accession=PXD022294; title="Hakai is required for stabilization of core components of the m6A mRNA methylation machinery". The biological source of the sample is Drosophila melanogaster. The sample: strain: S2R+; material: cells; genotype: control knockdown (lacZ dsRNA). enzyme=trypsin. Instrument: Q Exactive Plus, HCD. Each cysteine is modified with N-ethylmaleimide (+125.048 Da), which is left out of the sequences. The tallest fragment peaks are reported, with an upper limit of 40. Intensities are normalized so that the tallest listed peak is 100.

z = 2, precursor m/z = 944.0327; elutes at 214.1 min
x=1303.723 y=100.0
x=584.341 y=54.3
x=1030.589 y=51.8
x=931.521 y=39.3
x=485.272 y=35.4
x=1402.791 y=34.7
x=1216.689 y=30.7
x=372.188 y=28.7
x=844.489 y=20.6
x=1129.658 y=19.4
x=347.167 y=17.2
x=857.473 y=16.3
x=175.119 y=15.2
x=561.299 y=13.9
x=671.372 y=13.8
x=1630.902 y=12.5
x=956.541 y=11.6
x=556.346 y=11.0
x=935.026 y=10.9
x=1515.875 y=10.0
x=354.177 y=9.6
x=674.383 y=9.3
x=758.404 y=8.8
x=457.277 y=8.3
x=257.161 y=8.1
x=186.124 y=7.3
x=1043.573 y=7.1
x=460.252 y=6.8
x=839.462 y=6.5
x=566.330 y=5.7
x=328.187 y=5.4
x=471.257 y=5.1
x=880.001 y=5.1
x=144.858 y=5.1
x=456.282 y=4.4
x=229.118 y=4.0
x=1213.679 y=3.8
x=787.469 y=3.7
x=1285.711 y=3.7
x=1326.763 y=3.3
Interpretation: AGKDLVSSVVSGLLTIGDR [almost certain]
PTMs: none | Elemental formula: C81H143N23O28 | Bond coverage: 16 of 18 | Neutral mass: 1886.051 Da
Peak assignments:
x=1303.723 y=100.0 = y13
x=584.341 y=54.3 = b6
x=1030.589 y=51.8 = y10
x=931.521 y=39.3 = y9
x=485.272 y=35.4 = b5
x=1402.791 y=34.7 = y14
x=1216.689 y=30.7 = y12
x=372.188 y=28.7 = b4
x=844.489 y=20.6 = y8
x=1129.658 y=19.4 = y11
x=347.167 y=17.2 = y3
x=857.473 y=16.3 = b9
x=175.119 y=15.2 = y1
x=561.299 y=13.9 = y5
x=671.372 y=13.8 = b7
x=1630.902 y=12.5 = y16
x=956.541 y=11.6 = b10
x=556.346 y=11.0 = a6
x=935.026 y=10.9 = prec-H2O++
x=1515.875 y=10.0 = y15
x=354.177 y=9.6 = b4-H2O
x=674.383 y=9.3 = y6
x=758.404 y=8.8 = b8
x=457.277 y=8.3 = a5
x=257.161 y=8.1 = b3
x=186.124 y=7.3 = internal GK
x=1043.573 y=7.1 = b11
x=460.252 y=6.8 = y4
x=839.462 y=6.5 = b9-H2O
x=566.330 y=5.7 = b6-H2O
x=328.187 y=5.4 = internal DLV
x=471.257 y=5.1 = unassigned
x=880.001 y=5.1 = y17++
x=144.858 y=5.1 = unassigned
x=456.282 y=4.4 = internal KDLV
x=229.118 y=4.0 = internal DL
x=1213.679 y=3.8 = b13
x=787.469 y=3.7 = y7
x=1285.711 y=3.7 = y13-H2O
x=1326.763 y=3.3 = b14